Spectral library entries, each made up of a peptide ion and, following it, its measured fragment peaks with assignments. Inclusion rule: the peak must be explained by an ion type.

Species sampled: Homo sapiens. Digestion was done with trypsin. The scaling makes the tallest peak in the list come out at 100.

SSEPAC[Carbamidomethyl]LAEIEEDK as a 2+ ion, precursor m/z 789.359
286.102	5	b3-H2O
329.127	5	int PAC[Carbamidomethyl]
373.172	8	y3-H2O
520.223	17	y4
553.750	6	y9++
632.234	7	b6
633.308	28	y5
637.801	100	y11++
642.293	5	int PAC[Carbamidomethyl]LAE
745.321	10	b7
762.348	9	y6
833.391	28	y7
946.478	20	y8
1106.501	25	y9
1177.546	9	y10
1274.594	41	y11
Certainty: 99%

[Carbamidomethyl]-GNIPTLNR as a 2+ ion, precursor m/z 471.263
229.090	5	b2
291.669	2	y5-H2O++
300.681	2	y5++
329.182	2	int TLN
402.245	2	y3
426.237	3	int NIPT
485.285	2	y4-H2O
503.291	6	y4
582.336	5	y5-H2O
583.324	9	y5-NH3
600.345	100	y5
713.432	5	y6
827.470	2	y7
Certainty: 85%

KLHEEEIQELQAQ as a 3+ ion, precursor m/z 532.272
218.112	6	y2
371.189	23	int EIQ
379.245	15	b3
440.231	15	b7++
442.229	5	y4-NH3
484.272	5	int IQEL
499.250	6	int QELQ
504.259	45	b8++
508.285	18	b4
525.192	7	int HEEE
559.778	7	b9-H2O++
560.270	21	b9-NH3++
568.783	100	b9++
625.326	44	b10++
637.326	10	b5
689.352	31	b11++
716.360	9	y6
724.866	21	b12++
766.369	35	b6
861.443	5	b7-H2O
879.457	35	b7
1007.512	21	b8
1119.535	7	b9-NH3
1136.560	58	b9
1249.650	30	b10
Certainty: 99%

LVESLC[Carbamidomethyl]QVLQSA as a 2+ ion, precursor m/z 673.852
388.165	34	int C[Carbamidomethyl]QV
400.221	18	y4-H2O
401.202	34	y4-NH3
411.216	16	b4-H2O
501.251	59	int LC[Carbamidomethyl]QV
542.321	24	b5
645.365	19	y6
702.343	12	b6
830.405	83	b7
911.450	15	b8-H2O
929.476	100	b8
1042.553	17	b9
1170.612	14	b10
Certainty: 99%